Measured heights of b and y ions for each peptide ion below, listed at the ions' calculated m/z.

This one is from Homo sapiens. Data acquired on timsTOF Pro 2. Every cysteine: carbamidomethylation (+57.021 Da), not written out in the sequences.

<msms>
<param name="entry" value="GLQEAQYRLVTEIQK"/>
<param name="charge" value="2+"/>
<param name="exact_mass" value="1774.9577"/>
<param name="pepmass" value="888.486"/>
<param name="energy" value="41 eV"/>
<masses>388.255 499.251 830.498 1158.627 1259.674 1277.721 1388.717 1501.801</masses>
<heights>55 100 84 45 8 97 69 94</heights>
<label>"y3+" "b5+" "y7+" "b10+" "b11+" "y10+" "b12+" "b13+"</label>
</msms>

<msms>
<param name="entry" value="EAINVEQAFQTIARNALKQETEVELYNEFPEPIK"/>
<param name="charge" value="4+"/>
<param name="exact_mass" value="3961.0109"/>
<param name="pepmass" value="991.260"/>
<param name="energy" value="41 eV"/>
<masses>201.087 357.250 428.214 486.292 527.282 568.785 583.345 625.327 656.325 689.848 730.413 739.382 784.384 859.456 878.952 935.495 973.499 1063.571 1103.568 1136.562 1178.616 1243.138 1249.646 1292.672 1357.193 1378.689 1477.757 1495.267 1606.800</masses>
<heights>50 45 26 43 64 54 50 38 13 39 100 39 33 40 28 36 41 45 54 17 27 30 32 32 20 24 12 36 17</heights>
<label>"b2+" "y3+" "b4+" "y4+" "b5+" "y9++" "y5+" "y10++" "b6+" "y11++" "y6+" "y12++" "b7+" "y7+" "b16++" "b17++" "y8+" "b19++" "y18++" "y9+" "b21++" "b22++" "y10+" "b23++" "b24++" "y11+" "y12+" "b26++" "y13+"</label>
</msms>

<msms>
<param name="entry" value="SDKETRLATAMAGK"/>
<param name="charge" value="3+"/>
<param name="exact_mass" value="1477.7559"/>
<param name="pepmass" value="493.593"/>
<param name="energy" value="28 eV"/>
<masses>203.066 359.180 460.204 477.249 501.764 510.287 537.283 574.808 578.297 602.803 638.322 638.856 649.334 696.369 717.353 762.418 1073.559 1204.599</masses>
<heights>12 33 44 35 67 38 48 65 31 54 45 100 55 74 44 12 30 35</heights>
<label>"b2+" "b6++" "b4+" "y5+" "b9++" "y10++" "b10++" "y11++" "y6+" "b11++" "b12++" "y12++" "y7+" "y13++" "b6+" "y8+" "b10+" "b11+"</label>
</msms>

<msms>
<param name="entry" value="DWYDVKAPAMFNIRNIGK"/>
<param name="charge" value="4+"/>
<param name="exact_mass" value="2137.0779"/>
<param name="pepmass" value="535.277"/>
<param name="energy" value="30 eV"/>
<masses>204.134 302.114 407.748 431.261 465.177 481.283 546.803 580.204 582.321 587.362 630.848 666.366 679.272 700.446 730.414 779.948 814.489 837.461 878.404 918.993 961.558 1046.494 1092.598 1163.635 1260.688 1331.725</masses>
<heights>44 35 25 26 24 17 67 47 48 18 82 100 45 14 38 24 36 36 35 11 23 13 17 19 19 13</heights>
<label>"y2+" "b2+" "y7++" "y4+" "b3+" "y8++" "y9++" "b4+" "y10++" "y5+" "y11++" "y12++" "b5+" "y6+" "y13++" "y14++" "y7+" "y15++" "b7+" "y16++" "y8+" "b9+" "y9+" "y10+" "y11+" "y12+"</label>
</msms>

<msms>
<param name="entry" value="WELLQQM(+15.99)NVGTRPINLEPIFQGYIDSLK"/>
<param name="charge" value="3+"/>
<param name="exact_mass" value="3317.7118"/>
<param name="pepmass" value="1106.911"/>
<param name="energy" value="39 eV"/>
<masses>316.129 347.229 429.213 462.256 542.297 670.356 736.869 795.425 798.414 945.450 955.501 1020.023 1059.493 1081.086 1125.091 1130.620 1158.561 1187.642 1215.583 1261.160 1280.688 1372.697 1389.218 1409.731 1586.810</masses>
<heights>65 39 69 78 54 35 63 58 37 24 68 100 30 69 40 56 21 62 47 69 42 60 43 58 44</heights>
<label>"b2+" "y3+" "b3+" "y4+" "b4+" "b5+" "b12++" "y7+" "b6+" "b7+" "b16++" "b17++" "b8+" "y19++" "b19++" "y20++" "b9+" "y21++" "b10+" "y22++" "y11+" "b23++" "y24++" "y12+" "b27++"</label>
</msms>

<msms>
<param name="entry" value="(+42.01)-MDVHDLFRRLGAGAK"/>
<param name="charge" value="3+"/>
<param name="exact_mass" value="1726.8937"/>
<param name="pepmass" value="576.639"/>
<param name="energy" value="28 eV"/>
<masses>289.085 488.296 544.838 640.240 670.881 720.415 755.883 777.929 791.401</masses>
<heights>35 37 56 45 100 37 37 91 17</heights>
<label>"b2+" "y9++" "y10++" "b5+" "y12++" "y13++" "b13++" "y14++" "b14++"</label>
</msms>

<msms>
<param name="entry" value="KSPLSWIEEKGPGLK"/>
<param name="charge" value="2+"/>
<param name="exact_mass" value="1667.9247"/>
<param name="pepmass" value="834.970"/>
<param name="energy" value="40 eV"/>
<masses>414.271 471.293 513.303 599.388 699.382 728.430 812.466 857.473 970.557 1156.636 1198.647 1243.668 1453.805</masses>
<heights>67 100 75 64 21 53 21 15 25 89 63 41 27</heights>
<label>"y4+" "y5+" "b5+" "y6+" "b6+" "y7+" "b7+" "y8+" "y9+" "y10+" "b10+" "y11+" "y13+"</label>
</msms>

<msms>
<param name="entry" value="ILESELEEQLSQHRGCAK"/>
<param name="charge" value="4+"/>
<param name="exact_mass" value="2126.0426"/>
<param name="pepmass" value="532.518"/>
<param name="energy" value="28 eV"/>
<masses>443.250 472.230 528.772 572.293 591.303 592.801 657.323 721.844 728.362 778.386 814.419 886.423 943.462 1313.638</masses>
<heights>38 75 66 66 50 100 92 6 46 61 42 79 33 28</heights>
<label>"b4+" "y8++" "y9++" "b5+" "y5+" "y10++" "y11++" "y12++" "y6+" "y13++" "b7+" "y15++" "b8+" "y11+"</label>
</msms>

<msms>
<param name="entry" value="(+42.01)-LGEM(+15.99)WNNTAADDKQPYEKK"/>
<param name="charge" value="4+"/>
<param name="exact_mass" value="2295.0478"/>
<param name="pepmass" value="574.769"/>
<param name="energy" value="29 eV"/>
<masses>275.208 460.764 518.277 567.314 575.791 611.309 646.828 664.366 697.352 754.373</masses>
<heights>45 32 31 25 94 100 65 39 35 34</heights>
<label>"y2+" "y7++" "y8++" "y4+" "y9++" "y10++" "y11++" "y5+" "y12++" "y13++"</label>
</msms>